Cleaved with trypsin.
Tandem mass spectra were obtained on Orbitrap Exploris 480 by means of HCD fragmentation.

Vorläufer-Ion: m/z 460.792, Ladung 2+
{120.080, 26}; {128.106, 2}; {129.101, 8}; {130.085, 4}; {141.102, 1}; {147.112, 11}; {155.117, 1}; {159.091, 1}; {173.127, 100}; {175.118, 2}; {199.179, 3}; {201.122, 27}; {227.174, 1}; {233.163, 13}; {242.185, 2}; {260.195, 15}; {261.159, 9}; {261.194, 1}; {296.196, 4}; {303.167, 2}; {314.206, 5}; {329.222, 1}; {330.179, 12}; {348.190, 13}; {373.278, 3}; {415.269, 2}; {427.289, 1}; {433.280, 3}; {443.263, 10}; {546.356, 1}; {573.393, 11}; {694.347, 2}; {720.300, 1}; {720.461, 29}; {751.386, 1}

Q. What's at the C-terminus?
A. It is lysine (K).

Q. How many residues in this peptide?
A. Number of residues: 8.

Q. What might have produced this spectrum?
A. SLFISILK 95%

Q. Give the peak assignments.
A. a2 at 173.13; y6 at 720.46; b2 at 201.12; immonium F at 120.08; y2 at 260.20; internal LF-CO at 233.16; b3 at 348.19; b3-H2O at 330.18; y1 at 147.11; y5 at 573.39; b4-H2O at 443.26; internal LF at 261.16; y1-H2O at 129.10; internal ISI at 314.21; internal ISI-H2O at 296.20; y1-NH3 at 130.09; y3 at 373.28; internal IL-CO at 199.18; y2-H2O at 242.19; internal IL at 227.17; internal ISIL at 427.29

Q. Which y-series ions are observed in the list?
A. y1, y2, y3, y5 and y6.

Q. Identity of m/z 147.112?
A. The ion y1 gives the peak at m/z 147.112; it corresponds to the last residue (K), charge 1+.

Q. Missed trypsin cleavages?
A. It has none.